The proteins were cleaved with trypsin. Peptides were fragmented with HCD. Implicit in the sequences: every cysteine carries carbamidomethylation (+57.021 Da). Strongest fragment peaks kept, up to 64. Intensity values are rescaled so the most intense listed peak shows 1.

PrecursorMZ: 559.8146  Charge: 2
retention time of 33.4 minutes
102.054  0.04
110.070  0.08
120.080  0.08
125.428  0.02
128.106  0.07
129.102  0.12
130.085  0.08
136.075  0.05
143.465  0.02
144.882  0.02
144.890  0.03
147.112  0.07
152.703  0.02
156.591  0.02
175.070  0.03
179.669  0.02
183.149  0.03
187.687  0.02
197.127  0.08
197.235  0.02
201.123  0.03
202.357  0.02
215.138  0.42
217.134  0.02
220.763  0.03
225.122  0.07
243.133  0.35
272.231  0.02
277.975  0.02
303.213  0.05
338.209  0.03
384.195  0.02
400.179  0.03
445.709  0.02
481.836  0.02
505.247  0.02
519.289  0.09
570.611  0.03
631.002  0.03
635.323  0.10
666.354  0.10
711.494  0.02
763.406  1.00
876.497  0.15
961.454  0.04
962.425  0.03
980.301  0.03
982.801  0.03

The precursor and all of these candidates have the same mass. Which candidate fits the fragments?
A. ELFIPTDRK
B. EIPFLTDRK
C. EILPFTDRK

Choice C (EILPFTDRK).

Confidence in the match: 99%
Matched peaks: 763.406 y6, 215.138 a2, 243.133 b2, 876.497 y7, 129.102 y1-H2O, 666.354 y5, 519.289 y4, 120.080 imm F, 130.085 y1-NH3, 225.122 b2-H2O, 147.112 y1, 303.213 y2, 102.054 a1, 338.209 b3-H2O